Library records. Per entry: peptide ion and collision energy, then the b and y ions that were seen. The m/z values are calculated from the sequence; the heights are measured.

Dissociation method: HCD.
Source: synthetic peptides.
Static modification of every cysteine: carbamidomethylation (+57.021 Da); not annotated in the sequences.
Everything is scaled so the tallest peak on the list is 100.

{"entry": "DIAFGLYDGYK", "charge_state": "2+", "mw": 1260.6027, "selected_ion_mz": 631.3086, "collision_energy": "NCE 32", "peaks": [
  {"mz": 147.113, "intensity": 6, "label": "y1"},
  {"mz": 229.118, "intensity": 100, "label": "b2"},
  {"mz": 300.155, "intensity": 43, "label": "b3"},
  {"mz": 310.176, "intensity": 4, "label": "y2"},
  {"mz": 367.198, "intensity": 33, "label": "y3"},
  {"mz": 447.224, "intensity": 1, "label": "b4"},
  {"mz": 481.735, "intensity": 4, "label": "y8^2"},
  {"mz": 482.225, "intensity": 19, "label": "y4"},
  {"mz": 504.245, "intensity": 2, "label": "b5"},
  {"mz": 645.288, "intensity": 28, "label": "y5"},
  {"mz": 758.372, "intensity": 14, "label": "y6"},
  {"mz": 815.393, "intensity": 89, "label": "y7"},
  {"mz": 962.462, "intensity": 61, "label": "y8"},
  {"mz": 1033.499, "intensity": 75, "label": "y9"}
]}

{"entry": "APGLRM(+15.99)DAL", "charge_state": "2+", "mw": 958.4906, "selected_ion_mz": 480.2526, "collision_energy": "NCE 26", "peaks": [
  {"mz": 132.102, "intensity": 8, "label": "y1"},
  {"mz": 169.097, "intensity": 9, "label": "b2"},
  {"mz": 203.139, "intensity": 3, "label": "y2"},
  {"mz": 226.119, "intensity": 2, "label": "b3"},
  {"mz": 339.203, "intensity": 1, "label": "b4"},
  {"mz": 379.187, "intensity": 21, "label": "b7^2"},
  {"mz": 414.705, "intensity": 30, "label": "b8^2"},
  {"mz": 444.734, "intensity": 100, "label": "y8^2"},
  {"mz": 495.304, "intensity": 1, "label": "b5"},
  {"mz": 621.302, "intensity": 4, "label": "y5"},
  {"mz": 734.387, "intensity": 2, "label": "y6"},
  {"mz": 757.366, "intensity": 6, "label": "b7"},
  {"mz": 791.408, "intensity": 31, "label": "y7"},
  {"mz": 828.403, "intensity": 11, "label": "b8"},
  {"mz": 888.461, "intensity": 6, "label": "y8"}
]}

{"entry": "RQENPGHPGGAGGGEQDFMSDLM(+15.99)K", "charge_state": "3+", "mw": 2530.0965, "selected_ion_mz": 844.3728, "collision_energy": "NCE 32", "peaks": [
  {"mz": 147.113, "intensity": 10, "label": "y1"},
  {"mz": 285.167, "intensity": 2, "label": "b2"},
  {"mz": 294.148, "intensity": 16, "label": "y2"},
  {"mz": 341.667, "intensity": 1, "label": "b6^2"},
  {"mz": 407.232, "intensity": 8, "label": "y3"},
  {"mz": 410.196, "intensity": 21, "label": "b7^2"},
  {"mz": 414.210, "intensity": 7, "label": "b3"},
  {"mz": 458.723, "intensity": 2, "label": "b8^2"},
  {"mz": 487.234, "intensity": 6, "label": "b9^2"},
  {"mz": 515.744, "intensity": 12, "label": "b10^2"},
  {"mz": 522.259, "intensity": 4, "label": "y4"},
  {"mz": 528.253, "intensity": 22, "label": "b4"},
  {"mz": 551.263, "intensity": 10, "label": "b11^2"},
  {"mz": 579.774, "intensity": 7, "label": "b12^2"},
  {"mz": 608.284, "intensity": 5, "label": "b13^2"},
  {"mz": 609.291, "intensity": 7, "label": "y5"},
  {"mz": 625.305, "intensity": 1, "label": "b5"},
  {"mz": 636.795, "intensity": 7, "label": "b14^2"},
  {"mz": 682.327, "intensity": 40, "label": "b6"},
  {"mz": 701.316, "intensity": 10, "label": "b15^2"},
  {"mz": 740.332, "intensity": 5, "label": "y6"},
  {"mz": 765.346, "intensity": 7, "label": "b16^2"},
  {"mz": 808.340, "intensity": 2, "label": "y16^2"},
  {"mz": 819.386, "intensity": 100, "label": "b7"},
  {"mz": 822.859, "intensity": 33, "label": "b17^2"},
  {"mz": 856.866, "intensity": 16, "label": "y17^2"},
  {"mz": 887.400, "intensity": 6, "label": "y7"},
  {"mz": 896.393, "intensity": 12, "label": "b18^2"},
  {"mz": 916.438, "intensity": 1, "label": "b8"},
  {"mz": 961.914, "intensity": 5, "label": "b19^2"},
  {"mz": 1002.427, "intensity": 3, "label": "y8"},
  {"mz": 1005.430, "intensity": 1, "label": "b20^2"},
  {"mz": 1030.481, "intensity": 1, "label": "b10"},
  {"mz": 1062.943, "intensity": 18, "label": "b21^2"},
  {"mz": 1101.518, "intensity": 2, "label": "b11"},
  {"mz": 1119.485, "intensity": 3, "label": "b22^2"},
  {"mz": 1158.540, "intensity": 1, "label": "b12"},
  {"mz": 1373.571, "intensity": 1, "label": "y12"},
  {"mz": 1401.625, "intensity": 2, "label": "b15"},
  {"mz": 1430.593, "intensity": 2, "label": "y13"},
  {"mz": 1501.630, "intensity": 1, "label": "y14"},
  {"mz": 1712.725, "intensity": 2, "label": "y17"}
]}